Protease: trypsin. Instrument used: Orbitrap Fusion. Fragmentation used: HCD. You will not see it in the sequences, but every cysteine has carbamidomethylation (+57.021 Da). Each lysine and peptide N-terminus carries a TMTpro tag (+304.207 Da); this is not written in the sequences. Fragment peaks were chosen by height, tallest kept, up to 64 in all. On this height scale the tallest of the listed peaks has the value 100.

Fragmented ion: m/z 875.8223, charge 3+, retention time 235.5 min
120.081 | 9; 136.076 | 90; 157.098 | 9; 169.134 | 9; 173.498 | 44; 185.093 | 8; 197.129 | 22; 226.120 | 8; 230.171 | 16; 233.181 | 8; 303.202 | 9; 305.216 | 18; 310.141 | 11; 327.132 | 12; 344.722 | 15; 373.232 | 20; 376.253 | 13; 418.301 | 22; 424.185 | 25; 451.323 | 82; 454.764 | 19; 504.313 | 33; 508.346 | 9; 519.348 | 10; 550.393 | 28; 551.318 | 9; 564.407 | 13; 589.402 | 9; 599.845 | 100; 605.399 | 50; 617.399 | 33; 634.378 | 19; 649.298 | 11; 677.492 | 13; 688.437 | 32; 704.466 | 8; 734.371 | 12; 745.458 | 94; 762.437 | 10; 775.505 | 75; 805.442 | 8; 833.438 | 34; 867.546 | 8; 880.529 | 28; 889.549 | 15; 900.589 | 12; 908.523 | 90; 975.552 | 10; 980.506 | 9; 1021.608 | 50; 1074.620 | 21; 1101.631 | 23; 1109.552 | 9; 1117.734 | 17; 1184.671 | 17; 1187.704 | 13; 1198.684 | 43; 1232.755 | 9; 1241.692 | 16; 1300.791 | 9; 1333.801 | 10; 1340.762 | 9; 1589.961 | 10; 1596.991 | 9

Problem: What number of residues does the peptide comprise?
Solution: The peptide has 19 residues.

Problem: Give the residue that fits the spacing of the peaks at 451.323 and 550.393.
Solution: The spacing comes out at 99.070. That corresponds to valine (V), residue mass 99.068.

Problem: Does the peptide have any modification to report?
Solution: No modifications to list.

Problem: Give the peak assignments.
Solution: y1 (451.323), y2 (550.393), y4 (775.505), y5 (889.549), y7 (1101.631), y7++ (551.318), y8 (1198.684), y8++ (599.845), b1 (376.253), b2 (504.313), b3 (617.399), b4 (688.437), b5 (745.458), b6 (908.523), b7 (1021.608), b8 (1184.671), b9 (1241.692), b10 (1340.762), a3 (589.402), a6 (880.529), int GV (157.098), int SP (185.093), int PQ (226.120), int PPD (310.141), int PDN (327.132), int PPDN (424.185), int PPDNPQ (649.298), immonium Y (136.076), whole tag (305.216)

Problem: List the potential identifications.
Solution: AQIAGYLYGVSPPDNPQVK (confidence 99%)
Looks chimeric with: EAGDGVFECEYYPVVPGK [z=3] - y2 (508.346), y3 (605.399), y4 (704.466), b5 (734.371), b6 (833.438), y6 (900.589), b7 (980.506), b8 (1109.552)